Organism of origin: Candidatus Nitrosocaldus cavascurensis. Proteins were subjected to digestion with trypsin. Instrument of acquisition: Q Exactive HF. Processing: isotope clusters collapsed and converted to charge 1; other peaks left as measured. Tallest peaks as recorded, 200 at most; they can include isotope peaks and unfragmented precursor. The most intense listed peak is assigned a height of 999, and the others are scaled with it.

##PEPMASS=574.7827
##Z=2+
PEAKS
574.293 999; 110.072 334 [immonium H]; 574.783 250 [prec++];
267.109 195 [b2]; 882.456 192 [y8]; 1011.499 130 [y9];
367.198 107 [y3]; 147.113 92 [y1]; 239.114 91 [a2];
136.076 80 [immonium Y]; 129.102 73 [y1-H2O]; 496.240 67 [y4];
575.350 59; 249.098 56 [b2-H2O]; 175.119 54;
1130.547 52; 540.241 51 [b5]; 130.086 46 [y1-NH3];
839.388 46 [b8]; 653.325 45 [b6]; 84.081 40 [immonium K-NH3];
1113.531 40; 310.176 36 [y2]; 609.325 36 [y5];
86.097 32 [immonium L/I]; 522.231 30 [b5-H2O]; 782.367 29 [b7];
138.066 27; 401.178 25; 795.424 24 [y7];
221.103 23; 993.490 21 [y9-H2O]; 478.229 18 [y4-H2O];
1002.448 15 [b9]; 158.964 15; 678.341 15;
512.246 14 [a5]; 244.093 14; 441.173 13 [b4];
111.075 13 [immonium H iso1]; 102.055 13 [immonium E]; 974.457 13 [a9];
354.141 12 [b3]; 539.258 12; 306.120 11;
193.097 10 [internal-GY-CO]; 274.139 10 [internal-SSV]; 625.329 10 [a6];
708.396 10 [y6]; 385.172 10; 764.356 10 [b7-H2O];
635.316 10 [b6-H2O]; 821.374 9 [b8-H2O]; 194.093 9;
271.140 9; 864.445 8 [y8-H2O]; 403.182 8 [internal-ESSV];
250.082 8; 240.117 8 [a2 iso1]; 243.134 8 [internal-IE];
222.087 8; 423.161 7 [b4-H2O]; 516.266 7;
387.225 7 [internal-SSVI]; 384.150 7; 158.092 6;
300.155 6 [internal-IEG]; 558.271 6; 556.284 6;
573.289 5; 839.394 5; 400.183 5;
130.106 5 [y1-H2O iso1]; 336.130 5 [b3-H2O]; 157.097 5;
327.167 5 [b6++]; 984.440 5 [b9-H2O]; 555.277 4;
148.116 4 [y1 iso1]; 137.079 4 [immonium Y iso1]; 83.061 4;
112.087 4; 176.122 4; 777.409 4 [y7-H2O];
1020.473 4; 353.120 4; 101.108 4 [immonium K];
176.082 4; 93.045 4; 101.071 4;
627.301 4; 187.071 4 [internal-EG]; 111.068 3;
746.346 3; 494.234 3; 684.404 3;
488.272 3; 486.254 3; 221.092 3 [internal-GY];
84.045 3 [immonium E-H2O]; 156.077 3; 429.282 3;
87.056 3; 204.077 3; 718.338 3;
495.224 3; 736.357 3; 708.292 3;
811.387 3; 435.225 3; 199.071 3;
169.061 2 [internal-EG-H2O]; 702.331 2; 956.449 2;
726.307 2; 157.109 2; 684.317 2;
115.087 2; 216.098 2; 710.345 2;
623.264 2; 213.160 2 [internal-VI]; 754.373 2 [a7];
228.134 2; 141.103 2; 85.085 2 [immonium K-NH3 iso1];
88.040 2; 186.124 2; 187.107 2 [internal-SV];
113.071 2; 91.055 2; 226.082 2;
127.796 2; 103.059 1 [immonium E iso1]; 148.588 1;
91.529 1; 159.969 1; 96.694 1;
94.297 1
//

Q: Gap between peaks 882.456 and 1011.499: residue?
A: The step is 129.043; glutamate (E) has residue mass 129.043 and matches it.

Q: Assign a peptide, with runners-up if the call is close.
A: HESSVIEGYK, 99%

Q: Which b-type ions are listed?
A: b2, b3, b4, b5, b6, b7, b8 and b9.